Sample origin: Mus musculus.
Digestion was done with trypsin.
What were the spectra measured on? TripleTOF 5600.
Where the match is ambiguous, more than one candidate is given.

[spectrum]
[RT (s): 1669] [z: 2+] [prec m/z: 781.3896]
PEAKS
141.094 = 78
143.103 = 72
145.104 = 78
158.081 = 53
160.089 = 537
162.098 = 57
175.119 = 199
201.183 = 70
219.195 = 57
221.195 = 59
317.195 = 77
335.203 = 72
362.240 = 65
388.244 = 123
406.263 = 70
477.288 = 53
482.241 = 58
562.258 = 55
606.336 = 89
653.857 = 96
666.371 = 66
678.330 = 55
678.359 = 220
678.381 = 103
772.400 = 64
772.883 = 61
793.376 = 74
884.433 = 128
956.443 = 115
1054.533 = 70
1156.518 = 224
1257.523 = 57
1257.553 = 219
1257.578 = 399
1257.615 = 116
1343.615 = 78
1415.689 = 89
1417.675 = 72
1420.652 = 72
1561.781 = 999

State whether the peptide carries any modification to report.
Yes, this peptide carries an iTRAQ 8-plex tag on the N-terminus.

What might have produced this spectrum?
[+304.2054]-TAEYDVAFGER, probability 0.99

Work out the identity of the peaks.
ion	m/z
y1	175.119
b1	406.263
b2	477.288
y5-NH3	562.258
b3	606.336
y6	678.359
prec-H2O++	772.400
prec-NH3++	772.883
y7	793.376
b5	884.433
y8	956.443
b7	1054.533
y10	1156.518
prec	1561.781

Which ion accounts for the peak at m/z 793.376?
Peak at m/z 793.376, assigned y7: the last 7 residues (DVAFGER), charge 1+.